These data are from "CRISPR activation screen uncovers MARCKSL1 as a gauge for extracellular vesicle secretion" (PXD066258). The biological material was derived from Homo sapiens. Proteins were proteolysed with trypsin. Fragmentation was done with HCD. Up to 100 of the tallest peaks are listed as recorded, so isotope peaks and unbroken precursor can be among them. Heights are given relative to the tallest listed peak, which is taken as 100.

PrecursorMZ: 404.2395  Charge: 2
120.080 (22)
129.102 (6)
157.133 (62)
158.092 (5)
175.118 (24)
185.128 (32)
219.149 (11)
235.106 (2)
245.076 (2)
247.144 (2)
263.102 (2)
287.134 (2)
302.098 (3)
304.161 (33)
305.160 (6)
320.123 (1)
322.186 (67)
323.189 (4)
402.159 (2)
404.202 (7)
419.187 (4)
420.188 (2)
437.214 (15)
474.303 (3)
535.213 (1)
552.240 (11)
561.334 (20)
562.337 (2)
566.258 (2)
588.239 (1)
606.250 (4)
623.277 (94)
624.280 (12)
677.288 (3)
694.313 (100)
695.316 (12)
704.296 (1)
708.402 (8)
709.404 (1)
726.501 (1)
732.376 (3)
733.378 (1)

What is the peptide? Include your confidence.
VFSTVVR (strong, 95%)

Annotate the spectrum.
175.12 y(1), 474.30 y(4), 561.33 y(5), 708.40 y(6), 247.14 b(2), 158.09 y(1)-NH3, 219.15 a(2), 120.08 Imm-F, 562.34 y(5) iso1, 709.40 y(6) iso1